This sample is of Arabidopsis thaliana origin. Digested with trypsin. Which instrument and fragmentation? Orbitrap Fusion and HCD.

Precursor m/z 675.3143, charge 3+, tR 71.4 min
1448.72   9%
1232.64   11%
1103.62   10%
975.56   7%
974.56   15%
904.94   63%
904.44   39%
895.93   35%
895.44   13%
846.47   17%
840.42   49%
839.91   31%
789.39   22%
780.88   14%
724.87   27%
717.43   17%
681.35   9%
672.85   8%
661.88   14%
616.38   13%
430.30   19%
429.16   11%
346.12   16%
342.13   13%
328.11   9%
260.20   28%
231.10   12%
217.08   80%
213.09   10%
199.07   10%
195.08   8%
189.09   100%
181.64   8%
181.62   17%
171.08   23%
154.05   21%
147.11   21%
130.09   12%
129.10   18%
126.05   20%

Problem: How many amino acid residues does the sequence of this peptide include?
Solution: Number of residues: 17.

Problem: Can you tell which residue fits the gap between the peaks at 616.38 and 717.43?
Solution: Gap 101.05: threonine (T), residue mass 101.05.

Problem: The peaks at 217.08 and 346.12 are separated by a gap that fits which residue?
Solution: They sit 129.04 apart, and that matches glutamate (E) (residue mass 129.04).

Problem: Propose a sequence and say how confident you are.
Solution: SEETESEEEKETWGLLK [almost certain, 99%]

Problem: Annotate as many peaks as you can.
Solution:
- 189.09: a2
- 217.08: b2
- 904.94: y15^2 iso1
- 840.42: y14^2 iso1
- 904.44: y15^2
- 839.91: y14^2
- 260.20: y2
- 724.87: y12^2
- 789.39: y13^2
- 147.11: y1
- 430.30: y4
- 129.10: y1-18
- 846.47: y7
- 717.43: y6
- 346.12: b3
- 974.56: y8
- 616.38: y5
- 231.10: internal ET
- 130.09: y1-17
- 429.16: b4-18
- 1232.64: y10
- 213.09: internal ET-18
- 199.07: b2-18
- 1103.62: y9
- 328.11: b3-18
- 1448.72: y12
- 681.35: y11^2

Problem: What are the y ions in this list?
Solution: y1, y2, y4, y5, y6, y7, y8, y9, y10, y11, y12, y13, y14 and y15.